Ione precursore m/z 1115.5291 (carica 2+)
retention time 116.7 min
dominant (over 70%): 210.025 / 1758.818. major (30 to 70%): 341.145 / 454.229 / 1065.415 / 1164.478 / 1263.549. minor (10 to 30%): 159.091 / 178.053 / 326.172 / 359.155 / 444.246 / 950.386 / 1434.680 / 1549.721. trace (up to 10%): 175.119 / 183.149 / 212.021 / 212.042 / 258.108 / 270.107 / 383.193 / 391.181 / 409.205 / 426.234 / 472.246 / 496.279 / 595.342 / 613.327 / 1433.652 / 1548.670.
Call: AGETIPIDGIVVDGNC[Carbamidomethyl]EVDEK (prob. 99%)
Theoretical neutral mass: 2229.0471 Da
Bonds covered: 10 of 20
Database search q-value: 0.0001
Residues whose order the peaks leave open: A1-E3, P6-I7, G9-I10, G14-V18, D19-K21
Interpreted peaks: 258.11 is b3, 326.17 is internal-PID, 341.15 is b4-H2O, 359.16 is b4, 383.19 is internal-PIDG, 391.18 is y3, 454.23 is b5-H2O, 595.34 is internal-PIDGIV, 950.39 is y8, 1065.42 is y9, 1164.48 is y10, 1263.55 is y11, 1433.65 is y13, 1548.67 is y14, 1758.82 is y16

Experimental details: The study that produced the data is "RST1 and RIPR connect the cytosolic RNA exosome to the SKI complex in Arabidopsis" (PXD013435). The sample was sourced from Arabidopsis thaliana. The sample: strain: Col-0; material: flower buds. Proteins were digested with trypsin. The instrument was Q Exactive.